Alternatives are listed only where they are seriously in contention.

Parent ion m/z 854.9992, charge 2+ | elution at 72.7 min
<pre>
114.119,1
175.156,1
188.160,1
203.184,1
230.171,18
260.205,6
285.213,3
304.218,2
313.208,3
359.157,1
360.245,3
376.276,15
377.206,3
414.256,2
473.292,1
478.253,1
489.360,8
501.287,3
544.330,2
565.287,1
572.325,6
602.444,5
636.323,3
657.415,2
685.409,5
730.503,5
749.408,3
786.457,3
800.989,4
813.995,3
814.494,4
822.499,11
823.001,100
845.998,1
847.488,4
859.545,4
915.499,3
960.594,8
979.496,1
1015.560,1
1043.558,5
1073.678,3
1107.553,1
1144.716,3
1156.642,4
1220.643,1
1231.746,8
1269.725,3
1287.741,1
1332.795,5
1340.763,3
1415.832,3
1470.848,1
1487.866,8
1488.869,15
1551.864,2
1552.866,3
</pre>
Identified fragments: precursor-CH4SO++ (823.001) | whole tag (230.171) | y1+ (376.276) | y9+ (1231.746) | y6+ (960.594) | y2+ (489.360) | b4-CH4SO+ (572.325) | b5-CH4SO+ (685.409) | b8-CH4SO+ (1043.558) | y10+ (1332.795) | y4+ (730.503) | y3+ (602.444) | b9-CH4SO+ (1156.642) | y5+ (859.545) | b1+ (377.206) | y7+ (1073.678) | b7-CH4SO+ (915.499) | b3-CH4SO+ (501.287) | b6-CH4SO+ (786.457) | b4+ (636.323) | b10-CH4SO+ (1269.725) | y8+ (1144.716) | b5+ (749.408) | b2-CH4SO+ (414.256) | b9+ (1220.643) | b3+ (565.287) | b2+ (478.253) | b8+ (1107.553) | b7+ (979.496) | precursor-H2O++ (845.998) | int. TEQ (359.157)
Proposed peptides: {"(+229.16)-M(+15.99)TSAITEQLLK(+229.16)": 0.99}
Formula: C69[13C]8H135N15[15N]2O23S; Theoretical neutral mass: 1707.9847 Da; Intensity explained: 73%; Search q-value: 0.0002; Protein: Cyanate hydratase (cynS, Q59948); Taxon: Synechococcus elongatus

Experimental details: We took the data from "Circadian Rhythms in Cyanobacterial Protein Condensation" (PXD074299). Material from Synechococcus elongatus PCC 7942 = FACHB-805 was analysed. The study asks how the circadian clock controls glycogen metabolism in the cyanobacterium Synechococcus elongatus PCC 7942, focusing on rhythmic condensation of glycogen synthase GlgA. Cells collected at dawn and dusk were separated into insoluble pellet and soluble supernatant fractions, and their proteomes were compared by TMT-labelled quantitative proteomics. Proteolytic enzyme: trypsin. These are HCD spectra acquired on Orbitrap Fusion Lumos.